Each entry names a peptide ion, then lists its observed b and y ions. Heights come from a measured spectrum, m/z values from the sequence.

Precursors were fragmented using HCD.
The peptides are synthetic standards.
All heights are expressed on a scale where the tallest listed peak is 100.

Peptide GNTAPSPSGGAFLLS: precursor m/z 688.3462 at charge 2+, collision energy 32
106.050 3 y1
172.072 41 b2
219.134 100 y2
273.119 96 b3
344.156 50 b4
528.241 7 b6
848.451 32 y9
897.406 32 b11
935.483 6 y10
1032.536 66 y11
1044.474 60 b12
1157.559 42 b13

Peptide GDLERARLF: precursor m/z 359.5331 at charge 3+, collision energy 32
166.086 57 y1
173.056 15 b2
331.708 30 y5^2
396.230 65 y6^2
452.772 100 y7^2
506.309 26 y4
510.285 34 y8^2

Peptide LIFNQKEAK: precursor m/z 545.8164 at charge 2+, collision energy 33
147.113 9 y1
218.150 18 y2
227.175 33 b2
347.193 5 y3
359.198 3 y6^2
374.244 1 b3
432.732 47 y7^2
475.287 8 y4
488.287 1 b4
489.274 21 y8^2
603.346 9 y5
616.345 2 b5
717.389 28 y6
864.457 100 y7
873.483 5 b7
944.520 2 b8

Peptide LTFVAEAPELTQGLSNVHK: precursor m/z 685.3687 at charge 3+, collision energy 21
147.113 3 y1
215.139 25 b2
284.172 2 y2
362.207 12 b3
377.714 1 y7^2
383.240 1 y3
441.743 1 y8^2
461.276 12 b4
492.267 1 y9^2
497.283 1 y4
532.313 6 b5
584.315 3 y5
613.330 1 y11^2
661.356 3 b6
661.857 26 y12^2
697.375 22 y13^2
732.393 3 b7
754.421 4 y7
761.897 34 y14^2
797.415 100 y15^2
846.949 40 y16^2
882.479 1 y8
920.484 57 y17^2
954.497 1 b18^2
958.488 1 b9
971.007 7 y18^2
983.527 3 y9
1322.706 3 y12
1393.743 1 y13

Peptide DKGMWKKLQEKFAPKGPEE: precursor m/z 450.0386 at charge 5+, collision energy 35
148.060 100 y1
244.129 10 b2
277.103 1 y2
301.151 3 b3
328.666 2 y6^2
374.156 1 y3
431.177 1 y4
432.191 3 b4
437.734 2 b7^2
458.252 5 b11^3
494.276 3 b8^2
507.275 5 b12^3
530.954 9 b13^3
558.305 1 b9^2
559.272 2 y5
563.304 5 b14^3
606.003 2 b15^3
622.826 3 b10^2
625.010 4 b16^3
656.325 3 y6
686.874 4 b11^2
795.927 5 b13^2

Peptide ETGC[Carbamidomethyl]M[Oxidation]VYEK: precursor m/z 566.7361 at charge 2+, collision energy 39
147.113 81 y1
231.098 9 b2
276.155 50 y2
423.180 10 y6^2
439.219 100 y3
538.287 43 y4
685.323 33 y5
845.353 9 y6
902.375 27 y7